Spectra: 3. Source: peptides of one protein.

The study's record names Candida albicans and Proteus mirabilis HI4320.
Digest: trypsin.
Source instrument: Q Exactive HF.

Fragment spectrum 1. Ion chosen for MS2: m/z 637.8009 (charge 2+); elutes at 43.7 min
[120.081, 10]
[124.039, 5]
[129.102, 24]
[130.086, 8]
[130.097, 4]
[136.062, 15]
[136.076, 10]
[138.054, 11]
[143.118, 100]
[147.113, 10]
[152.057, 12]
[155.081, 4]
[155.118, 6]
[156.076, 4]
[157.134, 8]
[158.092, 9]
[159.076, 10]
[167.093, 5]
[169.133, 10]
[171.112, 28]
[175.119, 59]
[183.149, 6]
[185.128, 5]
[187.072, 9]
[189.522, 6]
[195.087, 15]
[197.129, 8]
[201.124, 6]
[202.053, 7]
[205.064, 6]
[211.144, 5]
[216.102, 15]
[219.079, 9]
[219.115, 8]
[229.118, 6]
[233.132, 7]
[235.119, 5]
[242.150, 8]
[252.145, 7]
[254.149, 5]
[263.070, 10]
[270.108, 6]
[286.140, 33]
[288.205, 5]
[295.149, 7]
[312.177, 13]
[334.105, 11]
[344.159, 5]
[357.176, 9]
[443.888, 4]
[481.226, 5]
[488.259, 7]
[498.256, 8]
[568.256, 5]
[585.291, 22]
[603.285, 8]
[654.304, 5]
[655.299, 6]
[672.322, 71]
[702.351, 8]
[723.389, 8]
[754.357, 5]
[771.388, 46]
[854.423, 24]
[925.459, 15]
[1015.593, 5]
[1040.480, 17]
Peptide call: GIDAM(+15.99)VSSWHR
Reliability: 99%
Interpreted peaks: y1 175.12 | y2 312.18 | y3 498.26 | y4 585.29 | y5 672.32 | y6 771.39 | b2 171.11 | b3 286.14 | b4 357.18 | b6 603.29 | y1-NH3 158.09 | y2-NH3 295.15 | y3-NH3 481.23 | y4-NH3 568.26 | y5-H2O 654.30 | y5-NH3 655.30 | y6-NH3 754.36 | y7-CH4SO 854.42 | y8-CH4SO 925.46 | a2 143.12 | int DA-CO 159.08 | int DA 187.07 | int ID-CO 201.12 | int AM(+15.99) 219.08 | int ID 229.12 | int DAM(+15.99) 334.11

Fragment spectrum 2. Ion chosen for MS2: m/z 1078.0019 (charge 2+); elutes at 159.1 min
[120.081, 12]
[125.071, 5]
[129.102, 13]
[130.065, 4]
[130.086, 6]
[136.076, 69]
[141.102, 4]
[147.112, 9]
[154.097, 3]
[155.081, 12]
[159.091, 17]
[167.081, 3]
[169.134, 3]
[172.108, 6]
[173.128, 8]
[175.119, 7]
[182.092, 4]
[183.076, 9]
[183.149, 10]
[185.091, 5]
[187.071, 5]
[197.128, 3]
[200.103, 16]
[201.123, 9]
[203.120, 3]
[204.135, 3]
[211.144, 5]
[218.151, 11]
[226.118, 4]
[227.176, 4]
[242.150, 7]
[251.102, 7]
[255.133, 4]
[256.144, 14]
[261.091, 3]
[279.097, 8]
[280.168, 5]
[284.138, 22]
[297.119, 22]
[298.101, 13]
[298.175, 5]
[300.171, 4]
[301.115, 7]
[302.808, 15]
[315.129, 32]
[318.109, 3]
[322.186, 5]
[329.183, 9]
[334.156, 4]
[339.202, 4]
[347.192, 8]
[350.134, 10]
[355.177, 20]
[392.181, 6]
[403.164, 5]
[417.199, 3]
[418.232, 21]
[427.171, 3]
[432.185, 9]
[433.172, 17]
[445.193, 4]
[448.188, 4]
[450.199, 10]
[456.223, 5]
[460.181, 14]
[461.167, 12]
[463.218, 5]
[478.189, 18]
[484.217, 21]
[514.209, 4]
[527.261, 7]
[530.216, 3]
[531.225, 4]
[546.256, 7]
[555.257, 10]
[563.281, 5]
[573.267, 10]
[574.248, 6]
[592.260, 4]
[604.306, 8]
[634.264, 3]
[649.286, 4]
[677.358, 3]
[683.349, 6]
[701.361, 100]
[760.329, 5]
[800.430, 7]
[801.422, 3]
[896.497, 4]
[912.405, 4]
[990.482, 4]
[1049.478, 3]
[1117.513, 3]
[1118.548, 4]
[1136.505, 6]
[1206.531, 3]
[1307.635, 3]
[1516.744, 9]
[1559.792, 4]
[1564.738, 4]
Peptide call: QADYIWFNGEMVPWAEAK
Reliability: 99%
Interpreted peaks: y1 147.11 | y2 218.15 | y3 347.19 | y4 418.23 | y5 604.31 | y6 701.36 | y7 800.43 | y10 1117.51 | y13 1564.74 | b2 200.10 | b3 315.13 | b4 478.19 | y1-H2O 129.10 | y1-NH3 130.09 | y2-NH3 201.12 | y3-H2O 329.18 | y6-H2O 683.35 | b2-H2O 182.09 | b2-NH3 183.08 | b3-H2O 297.12 | b3-NH3 298.10 | b4-H2O 460.18 | b4-NH3 461.17 | b5-H2O 573.27 | b5-NH3 574.25 | b6-NH3 760.33 | b10-H2O 1206.53 | a2 172.11 | a4 450.20 | int VP-CO 169.13 | int AD 187.07 | int VP 197.13 | int DY-CO 251.10 | int PW-CO 256.14 | int EM 261.09 | int DY 279.10 | int PW 284.14 | int IW 300.17 | int NGE 301.12 | int GEM 318.11 | int WF 334.16 | int ADY 350.13 | int PWA 355.18 | int DYI 392.18 | int ADYI 463.22 | int PWAE 484.22 | int PWAEA 555.26 | imm F 120.08 | imm Y 136.08 | imm W 159.09

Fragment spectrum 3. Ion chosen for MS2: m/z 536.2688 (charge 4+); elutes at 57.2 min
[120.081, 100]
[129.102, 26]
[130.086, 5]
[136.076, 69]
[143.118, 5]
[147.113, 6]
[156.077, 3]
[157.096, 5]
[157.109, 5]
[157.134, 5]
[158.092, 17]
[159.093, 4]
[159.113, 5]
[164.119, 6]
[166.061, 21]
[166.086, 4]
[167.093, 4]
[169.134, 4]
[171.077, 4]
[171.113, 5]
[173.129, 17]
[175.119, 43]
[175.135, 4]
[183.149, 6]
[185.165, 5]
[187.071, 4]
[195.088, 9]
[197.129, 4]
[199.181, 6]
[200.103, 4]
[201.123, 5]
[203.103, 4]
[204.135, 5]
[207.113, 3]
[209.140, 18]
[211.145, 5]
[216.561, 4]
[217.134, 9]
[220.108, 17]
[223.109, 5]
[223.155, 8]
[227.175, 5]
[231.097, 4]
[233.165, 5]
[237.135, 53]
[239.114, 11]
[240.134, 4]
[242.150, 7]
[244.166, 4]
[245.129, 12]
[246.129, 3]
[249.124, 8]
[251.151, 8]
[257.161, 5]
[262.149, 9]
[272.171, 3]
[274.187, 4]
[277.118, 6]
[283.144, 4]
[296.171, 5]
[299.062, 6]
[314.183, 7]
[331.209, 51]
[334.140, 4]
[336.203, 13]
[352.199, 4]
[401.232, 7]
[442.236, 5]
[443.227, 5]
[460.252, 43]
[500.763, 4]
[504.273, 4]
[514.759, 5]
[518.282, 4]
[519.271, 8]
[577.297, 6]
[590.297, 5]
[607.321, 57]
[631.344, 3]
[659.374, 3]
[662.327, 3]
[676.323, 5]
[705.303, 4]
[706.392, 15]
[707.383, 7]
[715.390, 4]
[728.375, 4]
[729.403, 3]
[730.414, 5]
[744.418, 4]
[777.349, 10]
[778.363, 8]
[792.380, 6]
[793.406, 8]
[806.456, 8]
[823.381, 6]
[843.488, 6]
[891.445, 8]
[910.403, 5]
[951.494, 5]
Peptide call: VHVM(+15.99)SHALHYGTSVFEGVR
Reliability: 99%
Interpreted peaks: y1 175.12 | y2 274.19 | y3 331.21 | y4 460.25 | y5 607.32 | y6 706.39 | y9 951.49 | b2 237.14 | b3 336.20 | b7 778.36 | b8 891.45 | b9²⁺ 514.76 | y1-H2O 157.11 | y1-NH3 158.09 | y2-NH3 257.16 | y3-NH3 314.18 | y4-H2O 442.24 | y4-NH3 443.23 | y5-NH3 590.30 | a2 209.14 | int GV-CO 129.10 | int GV 157.10 | int EG 187.07 | int LH-CO 223.16 | int FE-CO 249.12 | int LH 251.15 | int FE 277.12 | int FEG 334.14 | imm F 120.08 | imm Y 136.08

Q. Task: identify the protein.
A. Branched-chain-amino-acid aminotransferase (ilvE, B4F1U2, Proteus mirabilis).

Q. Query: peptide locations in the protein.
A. QADYIWFNGEMVPWAEAK (4-21), VHVMSHALHYGTSVFEGVR (22-40), GIDAMVSSWHR (138-148).

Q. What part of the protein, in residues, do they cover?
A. 48 out of 308 residues (16%).